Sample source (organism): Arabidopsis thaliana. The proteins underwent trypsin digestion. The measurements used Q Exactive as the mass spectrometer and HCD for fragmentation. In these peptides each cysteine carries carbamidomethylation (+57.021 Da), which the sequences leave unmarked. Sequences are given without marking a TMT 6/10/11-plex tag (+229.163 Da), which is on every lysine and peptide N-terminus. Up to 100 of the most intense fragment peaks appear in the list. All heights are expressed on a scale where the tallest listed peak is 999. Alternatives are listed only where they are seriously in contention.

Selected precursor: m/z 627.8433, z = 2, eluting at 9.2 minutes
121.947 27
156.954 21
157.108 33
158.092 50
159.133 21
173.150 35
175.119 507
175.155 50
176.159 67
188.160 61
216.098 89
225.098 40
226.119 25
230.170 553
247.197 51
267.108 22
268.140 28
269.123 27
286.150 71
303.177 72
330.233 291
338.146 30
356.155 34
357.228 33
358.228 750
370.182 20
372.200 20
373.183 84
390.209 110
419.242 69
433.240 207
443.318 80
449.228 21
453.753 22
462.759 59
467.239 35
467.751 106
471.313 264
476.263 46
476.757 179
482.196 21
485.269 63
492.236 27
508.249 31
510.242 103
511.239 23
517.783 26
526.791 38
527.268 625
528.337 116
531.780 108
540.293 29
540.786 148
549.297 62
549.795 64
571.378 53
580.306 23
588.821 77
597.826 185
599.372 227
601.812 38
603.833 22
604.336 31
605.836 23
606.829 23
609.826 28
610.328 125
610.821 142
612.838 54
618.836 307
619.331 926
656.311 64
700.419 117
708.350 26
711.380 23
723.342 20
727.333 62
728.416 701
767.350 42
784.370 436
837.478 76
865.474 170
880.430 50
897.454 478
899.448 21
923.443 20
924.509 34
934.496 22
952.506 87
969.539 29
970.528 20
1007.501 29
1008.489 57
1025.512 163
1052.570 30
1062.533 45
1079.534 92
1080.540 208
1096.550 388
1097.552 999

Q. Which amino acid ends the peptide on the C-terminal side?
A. The residue is arginine (R).

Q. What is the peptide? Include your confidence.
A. QLGAEHSQR (prob. 0.99)

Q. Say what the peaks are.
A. precursor-NH3++ 619.33, b1 358.23, b5 728.42, y4 527.27, intact tag 230.17, y1 175.12, y8 897.45, y7 784.37, precursor-H2O++ 618.84, a1 330.23, b2 471.31, b4 599.37, b6++ 433.24, b7++ 476.76, b6 865.47, b8++ 540.79, a5 700.42, b3 528.34, y3 390.21, b8-H2O++ 531.78, b7-H2O++ 467.75, y4-NH3 510.24, internal-SQ 216.10, b7 952.51, y3-NH3 373.18, a2 443.32, a6 837.48, y2 303.18, y2-NH3 286.15, y5 656.31, a4 571.38, y1-NH3 158.09, y8-NH3 880.43, y7-NH3 767.35, internal-HS 225.10, a7 924.51, y1-H2O 157.11, internal-AEH 338.15, b7-H2O 934.50, internal-EH 267.11, internal-EHSQ 482.20, y8++ 449.23, y3-H2O 372.20

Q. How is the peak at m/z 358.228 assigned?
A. m/z 358.228 is identified as b1, representing the first residue (Q), charge 1+.

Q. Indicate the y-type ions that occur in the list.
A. y1, y2, y3, y4, y5, y7 and y8.

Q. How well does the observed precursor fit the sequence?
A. Calculation gives m/z 627.8412, hence an error of +3.3 ppm.